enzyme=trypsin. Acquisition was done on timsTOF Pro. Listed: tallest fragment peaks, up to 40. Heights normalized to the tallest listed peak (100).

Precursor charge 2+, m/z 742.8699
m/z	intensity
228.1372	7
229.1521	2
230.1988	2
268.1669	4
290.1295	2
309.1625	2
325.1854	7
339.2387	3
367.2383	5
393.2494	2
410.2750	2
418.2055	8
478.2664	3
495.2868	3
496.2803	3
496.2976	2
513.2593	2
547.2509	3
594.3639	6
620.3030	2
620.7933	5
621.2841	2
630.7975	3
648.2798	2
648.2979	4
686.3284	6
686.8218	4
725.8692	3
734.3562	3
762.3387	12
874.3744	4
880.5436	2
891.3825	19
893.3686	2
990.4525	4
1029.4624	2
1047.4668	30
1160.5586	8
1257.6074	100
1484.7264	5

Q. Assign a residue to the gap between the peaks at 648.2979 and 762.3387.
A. The residue mass of asparagine (N) is 114.0429, which matches the gap of 114.0408.

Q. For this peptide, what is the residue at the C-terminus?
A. That is arginine (R).

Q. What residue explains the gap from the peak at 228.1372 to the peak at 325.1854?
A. The gap comes to 97.0482. The residue that fits is proline (P), residue mass 97.0528.

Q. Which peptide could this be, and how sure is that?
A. LNPIGVENTEENR - 99%

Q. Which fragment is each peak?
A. {"y(3)": 418.21, "y(4)": 547.25, "y(5)": 648.30, "y(6)": 762.34, "y(7)": 891.38, "y(8)": 990.45, "y(9)": 1047.47, "y(10)": 1160.56, "y(11)": 1257.61, "y(12)++": 686.33, "b(2)": 228.14, "b(3)": 325.19, "b(5)": 495.29, "b(6)": 594.36, "y(9)-H2O": 1029.46, "y(11)-H2O++": 620.30, "y(11)-NH3++": 620.79, "b(5)-NH3": 478.27, "precursor-NH3++": 734.36, "int PIG": 268.17, "int PIGVE": 496.28}

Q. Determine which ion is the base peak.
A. Ion y(11) is the peak at m/z 1257.6074: the last 11 residues (PIGVENTEENR), charge 1+.

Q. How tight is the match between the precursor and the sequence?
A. That is an error of -1.0 ppm, since the calculated m/z is 742.8706.

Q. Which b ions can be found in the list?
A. b2, b3, b5 and b6.